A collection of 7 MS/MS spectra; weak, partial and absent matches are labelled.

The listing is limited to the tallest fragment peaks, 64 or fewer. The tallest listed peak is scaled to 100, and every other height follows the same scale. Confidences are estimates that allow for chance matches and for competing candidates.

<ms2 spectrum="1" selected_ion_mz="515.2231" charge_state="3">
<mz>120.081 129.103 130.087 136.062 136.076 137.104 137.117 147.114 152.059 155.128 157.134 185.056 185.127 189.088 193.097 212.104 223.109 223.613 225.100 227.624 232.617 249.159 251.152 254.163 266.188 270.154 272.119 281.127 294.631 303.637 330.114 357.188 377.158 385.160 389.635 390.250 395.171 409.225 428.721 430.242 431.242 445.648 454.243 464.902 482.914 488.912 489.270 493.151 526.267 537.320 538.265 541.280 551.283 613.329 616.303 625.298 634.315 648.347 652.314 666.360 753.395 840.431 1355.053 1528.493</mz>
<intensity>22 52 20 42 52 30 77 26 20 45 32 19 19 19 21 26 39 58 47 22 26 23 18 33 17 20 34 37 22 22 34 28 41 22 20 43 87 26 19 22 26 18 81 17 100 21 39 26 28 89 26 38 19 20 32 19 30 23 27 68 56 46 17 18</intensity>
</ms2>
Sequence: HSS(+79.97)TPNSSEFSRK - 0.55; alternatively HSST(+79.97)PNSSEFSRK - 0.35; alternatively HS(+79.97)STPNSSEFSRK - 0.05
Same sequence; the site is what is uncertain.
Source protein: Protein SREK1IP1 (SREK1IP1, Q8N9Q2)
Taxon: Homo sapiens
Labelled peaks (best match): {"537.320": "y4", "395.171": "b4-H3PO4", "666.360": "y5", "753.395": "y6", "129.103": "y1-H2O", "225.100": "b2", "840.431": "y7", "390.250": "y3", "526.267": "y9 2+", "147.114": "y1", "493.151": "b4", "648.347": "y5-H2O", "120.081": "immonium F", "303.637": "b6-H3PO4 2+", "130.087": "y1-NH3"}

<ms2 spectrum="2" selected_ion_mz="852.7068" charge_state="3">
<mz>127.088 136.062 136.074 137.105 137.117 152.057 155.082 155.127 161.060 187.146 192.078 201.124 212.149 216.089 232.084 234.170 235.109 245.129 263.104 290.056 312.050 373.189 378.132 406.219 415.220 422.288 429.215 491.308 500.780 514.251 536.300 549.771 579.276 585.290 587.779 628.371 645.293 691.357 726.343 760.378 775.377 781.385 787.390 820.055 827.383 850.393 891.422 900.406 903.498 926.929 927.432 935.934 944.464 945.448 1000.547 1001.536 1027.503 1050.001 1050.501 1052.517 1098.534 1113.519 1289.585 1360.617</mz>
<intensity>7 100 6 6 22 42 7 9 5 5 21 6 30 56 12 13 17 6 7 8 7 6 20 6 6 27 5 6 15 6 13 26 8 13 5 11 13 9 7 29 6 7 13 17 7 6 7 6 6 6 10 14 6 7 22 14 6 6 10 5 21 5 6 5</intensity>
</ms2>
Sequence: K(+8.01)PGDGEVS(+79.97)PSTEDAPFQHS(+79.97)PLGK(+8.01) - 0.85; alternatively K(+8.01)PGDGEVSPS(+79.97)TEDAPFQHS(+79.97)PLGK(+8.01) - 0.05
Same sequence; the site is what is uncertain.
Source protein: Germinal-center associated nuclear protein (MCM3AP, O60318)
Taxon: Homo sapiens
Labelled peaks (best match): {"212.149": "y2", "760.378": "b8-H3PO4", "422.288": "y4", "549.771": "y9 2+", "137.117": "y1-H2O", "1000.547": "y9-H3PO4", "1098.534": "y9", "820.055": "precursor-H3PO4 3+", "500.780": "y9-H3PO4 2+", "1001.536": "y9-H3PO4 isotope", "234.170": "b2", "536.300": "y10-H3PO4 2+", "645.293": "b13-H3PO4 2+", "585.290": "y10 2+", "628.371": "y6-H3PO4", "155.127": "y1", "691.357": "b7", "726.343": "y6", "944.464": "b10-H3PO4", "406.219": "b4", "491.308": "y5-H3PO4", "1289.585": "b13-H3PO4", "903.498": "y8-H3PO4", "373.189": "internal-PFQ", "429.215": "b9-H3PO4 2+", "587.779": "b12-H3PO4 2+", "1360.617": "b14-H3PO4"}

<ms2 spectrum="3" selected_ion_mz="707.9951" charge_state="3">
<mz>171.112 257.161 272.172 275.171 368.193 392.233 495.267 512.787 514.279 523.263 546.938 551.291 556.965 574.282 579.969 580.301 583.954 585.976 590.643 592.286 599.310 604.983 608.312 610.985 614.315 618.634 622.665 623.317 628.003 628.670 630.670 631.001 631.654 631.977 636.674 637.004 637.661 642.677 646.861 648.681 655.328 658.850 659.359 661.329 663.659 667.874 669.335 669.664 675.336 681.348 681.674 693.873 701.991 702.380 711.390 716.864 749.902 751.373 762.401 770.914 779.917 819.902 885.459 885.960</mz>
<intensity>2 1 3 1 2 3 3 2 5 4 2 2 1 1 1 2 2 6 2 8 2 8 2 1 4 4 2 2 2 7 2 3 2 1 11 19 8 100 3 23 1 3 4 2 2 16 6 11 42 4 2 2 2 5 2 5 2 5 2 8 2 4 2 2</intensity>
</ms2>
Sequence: none found

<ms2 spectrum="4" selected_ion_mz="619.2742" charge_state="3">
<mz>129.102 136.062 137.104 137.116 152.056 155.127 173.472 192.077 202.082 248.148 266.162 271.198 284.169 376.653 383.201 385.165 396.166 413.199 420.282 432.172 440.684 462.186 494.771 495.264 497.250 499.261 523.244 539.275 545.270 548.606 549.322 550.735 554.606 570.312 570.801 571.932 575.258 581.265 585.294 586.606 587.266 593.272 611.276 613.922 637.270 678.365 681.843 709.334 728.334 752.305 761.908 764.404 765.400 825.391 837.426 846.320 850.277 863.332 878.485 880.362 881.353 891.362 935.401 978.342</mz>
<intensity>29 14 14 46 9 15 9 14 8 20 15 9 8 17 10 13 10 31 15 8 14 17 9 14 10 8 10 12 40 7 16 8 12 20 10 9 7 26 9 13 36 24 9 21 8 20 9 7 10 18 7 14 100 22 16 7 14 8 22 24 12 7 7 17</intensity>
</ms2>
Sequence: SNGHAS(+79.97)TDQLSEEK(+8.01)EK(+8.01) - 0.65; alternatively SNGHAST(+79.97)DQLSEEK(+8.01)EK(+8.01) - 0.35
Same sequence; the site is what is uncertain.
Source protein: Ras-related protein Rab-27A (RAB27A, P51159)
Taxon: Homo sapiens
Labelled peaks (best match): {"765.400": "y6", "137.116": "y1-H2O", "880.362": "b9-H3PO4", "878.485": "y7", "678.365": "y5", "752.305": "b8-H3PO4", "978.342": "b9", "376.653": "b8-H3PO4 2+", "549.322": "y4", "155.127": "y1", "266.162": "y2-H2O", "420.282": "y3", "440.684": "b9-H3PO4 2+", "850.277": "b8", "495.264": "y8-NH3 2+", "586.606": "precursor-H3PO4 3+", "881.353": "b9-H3PO4 isotope", "383.201": "y6 2+", "396.166": "b4", "494.771": "y8-H2O 2+", "681.843": "y12-H3PO4 2+", "284.169": "y2", "637.270": "b7-H3PO4", "202.082": "b2"}

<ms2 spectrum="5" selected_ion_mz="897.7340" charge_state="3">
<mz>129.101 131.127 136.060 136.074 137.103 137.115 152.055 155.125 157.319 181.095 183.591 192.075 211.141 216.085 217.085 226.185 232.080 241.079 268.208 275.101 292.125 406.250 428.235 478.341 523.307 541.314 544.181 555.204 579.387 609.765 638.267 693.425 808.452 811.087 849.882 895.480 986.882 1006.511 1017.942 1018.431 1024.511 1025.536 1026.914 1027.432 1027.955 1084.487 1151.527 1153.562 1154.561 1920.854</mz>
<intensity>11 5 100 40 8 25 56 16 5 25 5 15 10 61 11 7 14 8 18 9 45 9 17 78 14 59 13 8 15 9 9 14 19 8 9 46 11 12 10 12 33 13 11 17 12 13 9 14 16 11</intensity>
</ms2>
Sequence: YQK(+8.01)LPSDEDES(+79.97)GTEESDNTPLLK(+8.01) - 0.85; alternatively YQK(+8.01)LPSDEDESGT(+79.97)EESDNTPLLK(+8.01) - 0.10
Same sequence; the site is what is uncertain.
Source protein: Kinase D-interacting substrate of 220 kDa (KIDINS220, Q9ULH0)
Taxon: Homo sapiens
Labelled peaks (best match): {"478.341": "y4", "541.314": "b4", "895.480": "y8", "292.125": "b2", "136.074": "immonium Y", "1024.511": "y9", "137.115": "y1-H2O", "808.452": "y7", "268.208": "y2", "428.235": "b3", "1154.561": "y10 isotope", "155.125": "y1", "579.387": "y5", "693.425": "y6", "1153.562": "y10", "523.307": "b4-H2O", "1084.487": "b9", "544.181": "internal-PSDED", "1006.511": "y9-H2O", "211.141": "internal-LP", "1151.527": "y21-H3PO4 2+", "275.101": "b2-NH3"}

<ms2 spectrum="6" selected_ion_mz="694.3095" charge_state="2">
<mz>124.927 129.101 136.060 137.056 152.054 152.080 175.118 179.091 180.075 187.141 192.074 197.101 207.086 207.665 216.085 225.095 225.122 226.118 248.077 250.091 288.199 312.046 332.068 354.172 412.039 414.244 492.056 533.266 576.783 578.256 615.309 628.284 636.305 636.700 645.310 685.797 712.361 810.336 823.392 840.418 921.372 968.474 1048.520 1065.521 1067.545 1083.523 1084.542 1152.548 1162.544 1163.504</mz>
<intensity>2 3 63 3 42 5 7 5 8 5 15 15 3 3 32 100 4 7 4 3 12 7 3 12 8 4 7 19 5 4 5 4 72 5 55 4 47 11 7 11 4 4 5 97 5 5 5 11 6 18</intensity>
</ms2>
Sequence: HSPQQPSNGS(+79.97)LR - 0.80; alternatively HSPQQPS(+79.97)NGSLR - 0.20
Same sequence; the site is what is uncertain.
Source protein: Tight junction protein 1 (TJP1, Q07157)
Taxon: Homo sapiens
Labelled peaks (best match): {"225.095": "b2", "1065.521": "y10-H3PO4", "645.310": "precursor-H3PO4 2+", "712.361": "y7-H3PO4", "533.266": "y10-H3PO4 2+", "1163.504": "y10", "197.101": "a2", "288.199": "y2", "354.172": "internal-PQQ", "840.418": "y8-H3PO4", "1152.548": "y11-H3PO4", "810.336": "y7", "226.118": "internal-PQ", "175.118": "y1", "615.309": "y6-H3PO4", "576.783": "y11-H3PO4 2+", "968.474": "y9-H3PO4", "921.372": "y8-NH3", "414.244": "y4-H3PO4", "578.256": "b5", "207.086": "b2-H2O"}

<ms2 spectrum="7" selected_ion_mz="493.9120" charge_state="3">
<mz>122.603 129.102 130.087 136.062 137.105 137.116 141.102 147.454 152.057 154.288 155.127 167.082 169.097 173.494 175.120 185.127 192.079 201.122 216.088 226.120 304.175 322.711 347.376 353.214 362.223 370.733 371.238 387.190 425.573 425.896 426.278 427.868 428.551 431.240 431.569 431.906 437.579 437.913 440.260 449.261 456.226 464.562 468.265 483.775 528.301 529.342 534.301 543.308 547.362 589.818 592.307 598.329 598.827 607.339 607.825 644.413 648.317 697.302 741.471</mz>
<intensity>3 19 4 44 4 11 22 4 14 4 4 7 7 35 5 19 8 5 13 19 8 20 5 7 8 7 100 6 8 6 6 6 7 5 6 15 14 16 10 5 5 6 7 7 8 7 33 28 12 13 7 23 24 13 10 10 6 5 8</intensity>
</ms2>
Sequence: APQTSSS(+79.97)PPPVR(+10.01)R(+10.01) - 0.70; alternatively APQTSS(+79.97)SPPPVR(+10.01)R(+10.01) - 0.20; alternatively APQTS(+79.97)SSPPPVR(+10.01)R(+10.01) - 0.05
Same sequence; the site is what is uncertain.
Source protein: Serine/arginine repetitive matrix protein 1 (SRRM1, Q8IYB3)
Taxon: Homo sapiens
Labelled peaks (best match): {"371.238": "y6 2+", "543.308": "y10-H3PO4 2+", "141.102": "a2", "322.711": "y5 2+", "185.127": "y1", "607.339": "y11-H3PO4 2+", "547.362": "y4", "644.413": "y5", "741.471": "y6", "169.097": "b2", "592.307": "y10 2+", "648.317": "b12 2+", "449.261": "y8-H3PO4 2+"}

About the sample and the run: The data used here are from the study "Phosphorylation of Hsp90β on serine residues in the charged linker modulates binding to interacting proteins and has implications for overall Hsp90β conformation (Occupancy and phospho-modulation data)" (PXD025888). The material is from Homo sapiens. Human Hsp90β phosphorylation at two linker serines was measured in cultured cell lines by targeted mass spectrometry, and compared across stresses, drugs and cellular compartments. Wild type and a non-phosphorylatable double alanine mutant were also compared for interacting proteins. Spectra from Orbitrap Fusion.